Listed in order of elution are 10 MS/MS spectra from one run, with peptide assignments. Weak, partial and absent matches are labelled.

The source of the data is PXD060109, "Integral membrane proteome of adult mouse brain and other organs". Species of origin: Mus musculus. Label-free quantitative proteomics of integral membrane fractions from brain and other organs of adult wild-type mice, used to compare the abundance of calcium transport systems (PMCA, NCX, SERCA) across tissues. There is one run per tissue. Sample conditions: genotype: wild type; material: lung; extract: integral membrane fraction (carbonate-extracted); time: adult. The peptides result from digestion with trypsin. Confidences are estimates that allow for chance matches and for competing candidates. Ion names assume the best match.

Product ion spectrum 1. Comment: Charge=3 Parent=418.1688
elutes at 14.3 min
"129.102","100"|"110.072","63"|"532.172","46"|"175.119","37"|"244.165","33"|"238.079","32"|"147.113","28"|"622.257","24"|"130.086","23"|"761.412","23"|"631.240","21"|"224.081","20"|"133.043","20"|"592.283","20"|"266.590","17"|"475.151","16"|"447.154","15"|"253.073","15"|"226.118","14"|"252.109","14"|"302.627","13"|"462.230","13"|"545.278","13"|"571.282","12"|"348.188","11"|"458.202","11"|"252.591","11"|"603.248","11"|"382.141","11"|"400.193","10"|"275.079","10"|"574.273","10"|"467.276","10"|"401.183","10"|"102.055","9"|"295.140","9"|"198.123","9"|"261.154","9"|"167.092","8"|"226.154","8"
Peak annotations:
110.072: immonium H
129.102: y1-H2O+
130.086: y1-NH3+
133.043: immonium C(cam)
147.113: y1+
238.079: b4++
252.109: internal GHG
253.073: a2+
261.154: y2+
266.590: b5++
275.079: internal C[Carbamidomethyl]N
302.627: y5-H2O++
348.188: y3+
447.154: a4+
462.230: y4+
475.151: b4+
532.172: b5+
603.248: a6+
622.257: y5+
631.240: b6+
Top candidate: C[Pyro-carbamidomethyl]HGHGVC[Carbamidomethyl]NSNK (prob. 0.70)

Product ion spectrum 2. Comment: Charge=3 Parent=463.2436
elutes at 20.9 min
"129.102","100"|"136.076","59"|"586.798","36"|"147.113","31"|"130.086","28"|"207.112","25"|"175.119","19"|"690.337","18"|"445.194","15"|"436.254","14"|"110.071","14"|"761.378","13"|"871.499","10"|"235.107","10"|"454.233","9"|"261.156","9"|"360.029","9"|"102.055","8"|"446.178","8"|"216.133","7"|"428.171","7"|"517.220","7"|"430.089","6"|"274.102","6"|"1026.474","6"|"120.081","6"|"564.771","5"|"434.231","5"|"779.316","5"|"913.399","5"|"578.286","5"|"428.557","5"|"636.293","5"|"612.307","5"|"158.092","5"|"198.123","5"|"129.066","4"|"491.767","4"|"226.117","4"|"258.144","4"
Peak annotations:
102.055: immonium E
129.102: y1-H2O+
130.086: y1-NH3+
147.113: y1+
198.123: b2-H2O+
216.133: b2+
434.231: y10+++
436.254: y7++
491.767: y8-H2O++
517.220: b4+
564.771: b9++
578.286: y9-NH3++
586.798: y9++
612.307: b10-H2O++
871.499: y7+
Top candidate: SKD[Carbamidomethyl]EPQRETLK (prob. 0.20); else SKDE[Carbamidomethyl]PQRETLK (prob. 0.15)
Too few site-determining ions to place the modification firmly.

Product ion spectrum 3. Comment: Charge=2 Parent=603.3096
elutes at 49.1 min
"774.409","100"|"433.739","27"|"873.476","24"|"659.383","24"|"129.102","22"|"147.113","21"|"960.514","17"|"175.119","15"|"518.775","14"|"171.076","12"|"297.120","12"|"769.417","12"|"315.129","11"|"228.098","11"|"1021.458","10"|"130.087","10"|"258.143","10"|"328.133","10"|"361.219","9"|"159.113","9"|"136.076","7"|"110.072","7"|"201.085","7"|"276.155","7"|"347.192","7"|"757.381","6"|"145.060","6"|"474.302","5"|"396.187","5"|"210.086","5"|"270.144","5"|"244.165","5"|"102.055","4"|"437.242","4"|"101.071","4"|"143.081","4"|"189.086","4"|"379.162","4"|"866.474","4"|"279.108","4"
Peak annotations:
101.071: immonium Q
145.060: b2+
171.076: internal ST-H2O
175.119: y1+
189.086: internal ST
228.098: b3-H2O+
315.129: b4-H2O+
361.219: y3+
437.242: y8++
474.302: y4+
659.383: y6+
757.381: y7-NH3+
774.409: y7+
873.476: y8+
960.514: y9+
Top candidate: GSTSVN[Deamidated]GQISVR (prob. 0.99)
From protein: Laminin subunit alpha-5 (Lama5, Q61001)

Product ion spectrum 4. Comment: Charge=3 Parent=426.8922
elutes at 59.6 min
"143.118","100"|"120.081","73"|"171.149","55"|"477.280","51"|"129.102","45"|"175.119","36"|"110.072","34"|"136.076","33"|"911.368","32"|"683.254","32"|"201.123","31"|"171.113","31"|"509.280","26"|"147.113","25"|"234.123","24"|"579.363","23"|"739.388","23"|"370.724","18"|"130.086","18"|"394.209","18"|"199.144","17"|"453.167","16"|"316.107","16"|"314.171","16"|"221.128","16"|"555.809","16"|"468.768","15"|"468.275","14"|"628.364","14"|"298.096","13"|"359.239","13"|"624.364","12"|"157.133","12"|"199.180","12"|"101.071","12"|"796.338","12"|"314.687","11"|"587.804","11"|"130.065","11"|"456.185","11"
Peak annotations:
120.081: immonium F
175.119: y1+
234.123: a2+
359.239: y3+
509.280: y9++
Top candidate: NFGGMK[Carbamidomethyl]DLIAR (prob. 0.25); else NFGGMKD[Carbamidomethyl]LIAR (prob. 0.10)
Too few site-determining ions to place the modification firmly.

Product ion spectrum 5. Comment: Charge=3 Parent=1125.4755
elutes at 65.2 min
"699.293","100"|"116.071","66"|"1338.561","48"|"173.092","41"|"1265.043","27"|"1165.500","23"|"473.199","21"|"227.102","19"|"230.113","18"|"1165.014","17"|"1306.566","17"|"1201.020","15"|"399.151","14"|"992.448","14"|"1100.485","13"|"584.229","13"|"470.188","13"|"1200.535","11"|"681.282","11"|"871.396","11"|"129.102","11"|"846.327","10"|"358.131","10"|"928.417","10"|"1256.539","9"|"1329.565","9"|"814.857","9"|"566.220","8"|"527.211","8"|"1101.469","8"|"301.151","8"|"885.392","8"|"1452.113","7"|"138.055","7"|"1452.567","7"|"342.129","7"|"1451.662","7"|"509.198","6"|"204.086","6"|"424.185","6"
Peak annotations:
116.071: y1+
173.092: y2+
227.102: internal PE
230.113: y3+
301.151: y4+
342.129: internal PEN[Deamidated]
399.151: internal PEN[Deamidated]G
470.188: internal PEN[Deamidated]GA
473.199: y6+
527.211: internal PEN[Deamidated]GAG
584.229: y7-H2O+
681.282: y8-H2O+
699.293: y8+
814.857: b14++
846.327: y9+
871.396: b15++
885.392: b8+
928.417: b16++
992.448: b17++
1100.485: b19++
1165.014: b20++
1200.535: b21++
1256.539: b22-NH3++
1265.043: b22++
1329.565: b23-H2O++
1338.561: b23++
Top candidate: KAPESQEDEEERAELNQSEEAEM[Oxidation]PEN[Deamidated]GAGGP (prob. 0.95)
From protein: Advanced glycosylation end product-specific receptor (Ager, Q62151)

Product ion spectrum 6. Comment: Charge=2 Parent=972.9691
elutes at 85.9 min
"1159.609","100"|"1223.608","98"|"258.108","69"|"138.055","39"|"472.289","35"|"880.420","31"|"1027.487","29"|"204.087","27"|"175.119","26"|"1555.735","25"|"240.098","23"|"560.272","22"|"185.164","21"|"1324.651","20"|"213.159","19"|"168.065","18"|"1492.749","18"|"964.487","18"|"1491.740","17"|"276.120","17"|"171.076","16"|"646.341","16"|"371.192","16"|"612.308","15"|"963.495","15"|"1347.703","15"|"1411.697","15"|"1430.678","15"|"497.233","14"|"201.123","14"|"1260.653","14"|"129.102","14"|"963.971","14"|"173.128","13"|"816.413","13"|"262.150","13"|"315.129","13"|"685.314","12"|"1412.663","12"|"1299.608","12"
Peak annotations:
171.076: b2-H2O+
173.128: internal SI-CO
175.119: y1+
201.123: internal SI
258.108: b3-H2O+
262.150: y2+
276.120: b3+
371.192: b4-H2O+
472.289: y4+
612.308: y11++
646.341: y6+
880.420: y8+
963.495: y9-CH4SO+
963.971: prec-NH3++
1027.487: y9+
1159.609: y11-CH4SO+
1223.608: y11+
1260.653: y12-CH4SO+
1324.651: y12+
1411.697: y13+
1491.740: y15-CH4SO+
1492.749: y15-CH4SO+ iso1
1555.735: y15+
Top candidate: STSIGSSTPVFSM[Oxidation]SSPISR as its M+1 isotope (prob. 0.90)
From protein: Adhesion G protein-coupled receptor F5 (Adgrf5, G5E8Q8)

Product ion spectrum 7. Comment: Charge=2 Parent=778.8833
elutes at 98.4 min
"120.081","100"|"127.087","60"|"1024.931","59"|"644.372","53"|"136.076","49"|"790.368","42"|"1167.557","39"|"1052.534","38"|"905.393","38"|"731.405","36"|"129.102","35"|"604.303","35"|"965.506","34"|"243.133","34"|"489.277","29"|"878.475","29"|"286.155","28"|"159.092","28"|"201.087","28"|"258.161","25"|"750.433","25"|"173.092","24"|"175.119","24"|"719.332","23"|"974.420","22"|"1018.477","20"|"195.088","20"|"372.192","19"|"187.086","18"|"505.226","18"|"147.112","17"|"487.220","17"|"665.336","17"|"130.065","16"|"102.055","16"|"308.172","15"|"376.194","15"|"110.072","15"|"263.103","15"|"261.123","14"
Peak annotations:
120.081: immonium F
129.102: y1-H2O+
147.112: y1+
243.133: b2+
372.192: b3-H2O+
487.220: b4-H2O+
505.226: b4+
644.372: y6+
731.405: y7+
878.475: y8+
965.506: y9+
1052.534: y10+
1167.557: y11+
Top candidate: [Formyl]-LTFDSSFSPNTGKK (prob. 0.80)

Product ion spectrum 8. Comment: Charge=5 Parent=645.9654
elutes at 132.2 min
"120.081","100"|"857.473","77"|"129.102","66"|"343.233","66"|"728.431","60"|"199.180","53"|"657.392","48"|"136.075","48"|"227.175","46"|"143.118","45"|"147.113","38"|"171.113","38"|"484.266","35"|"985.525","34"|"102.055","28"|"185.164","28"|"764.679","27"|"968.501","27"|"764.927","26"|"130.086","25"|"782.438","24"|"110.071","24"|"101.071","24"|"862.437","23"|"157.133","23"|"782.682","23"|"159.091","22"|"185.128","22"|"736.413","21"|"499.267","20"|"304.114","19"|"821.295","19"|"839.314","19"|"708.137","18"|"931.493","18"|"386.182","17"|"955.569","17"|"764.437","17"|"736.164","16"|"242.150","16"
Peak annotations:
101.071: immonium Q
102.055: immonium E
120.081: immonium F
129.102: y1-H2O+
130.086: y1-NH3+
143.118: a2+
147.113: y1+
171.113: b2+
931.493: y8+
Top candidate: VALLLLEKEVLDKNDM[Oxidation]VQLLGPRPFTEK as its M+1 isotope (prob. 0.60)

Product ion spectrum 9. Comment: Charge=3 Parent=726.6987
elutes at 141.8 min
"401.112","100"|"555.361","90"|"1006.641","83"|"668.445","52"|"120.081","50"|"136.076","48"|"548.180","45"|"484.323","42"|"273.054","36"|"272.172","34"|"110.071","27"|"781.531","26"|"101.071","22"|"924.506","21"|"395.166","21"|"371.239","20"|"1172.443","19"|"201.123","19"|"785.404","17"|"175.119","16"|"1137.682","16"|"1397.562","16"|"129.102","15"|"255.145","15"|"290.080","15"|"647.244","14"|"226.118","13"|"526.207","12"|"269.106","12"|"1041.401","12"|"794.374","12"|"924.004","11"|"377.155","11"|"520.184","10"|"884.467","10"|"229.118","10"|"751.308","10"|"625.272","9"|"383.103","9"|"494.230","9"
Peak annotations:
101.071: immonium Q
110.071: immonium H
120.081: immonium F
175.119: y1+
201.123: internal VE-CO
226.118: internal PQ
229.118: internal VE
255.145: y2-NH3+
269.106: internal HM
272.172: y2+
273.054: b2+
371.239: y3+
377.155: internal EQH-H2O
383.103: b3-H2O+
395.166: internal EQH
401.112: b3+
484.323: y4+
520.184: a4+
526.207: internal EQHM
548.180: b4+
555.361: y5+
647.244: b5+
668.445: y6+
781.531: y7+
1006.641: y9+
1041.401: b8+
1137.682: y10+
1172.443: b9+
1397.562: b11+
Top candidate: C[Pyro-carbamidomethyl]EQFVEQHMPQLLALVPR (prob. 0.75)

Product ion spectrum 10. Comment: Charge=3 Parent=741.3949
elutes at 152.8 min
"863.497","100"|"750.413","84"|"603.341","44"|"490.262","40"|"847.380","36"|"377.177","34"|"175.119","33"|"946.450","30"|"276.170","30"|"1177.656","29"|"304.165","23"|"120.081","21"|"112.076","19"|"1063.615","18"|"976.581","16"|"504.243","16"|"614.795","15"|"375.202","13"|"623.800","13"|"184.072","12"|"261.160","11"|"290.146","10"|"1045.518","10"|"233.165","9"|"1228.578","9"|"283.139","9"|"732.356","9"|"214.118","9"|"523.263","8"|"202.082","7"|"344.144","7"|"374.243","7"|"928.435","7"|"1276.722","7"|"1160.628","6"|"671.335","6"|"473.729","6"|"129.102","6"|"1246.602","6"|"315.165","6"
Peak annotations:
120.081: immonium F
129.102: a1+
175.119: y1+
184.072: internal NS-H2O
202.082: internal NS
214.118: internal VN
233.165: internal LF-CO
261.160: internal LF
276.170: a2+
290.146: y2+
304.165: b2+
315.165: internal NSI
344.144: internal VED
374.243: internal ILF
375.202: b3+
377.177: y3+
473.729: b8++
490.262: y4+
504.243: b4+
523.263: b9++
603.341: y5+
614.795: b11-H2O++
623.800: b11++
671.335: b12-H2O++
732.356: b6+
750.413: y6+
847.380: b7+
863.497: y7+
928.435: b8-H2O+
946.450: b8+
976.581: y8+
1045.518: b9+
1063.615: y9+
1160.628: y10-NH3+
1177.656: y10+
1228.578: b11-H2O+
1246.602: b11+
1276.722: y11+
Top candidate: [Formyl]-KFAEVEDVVNSILFLLSDR (prob. 0.70)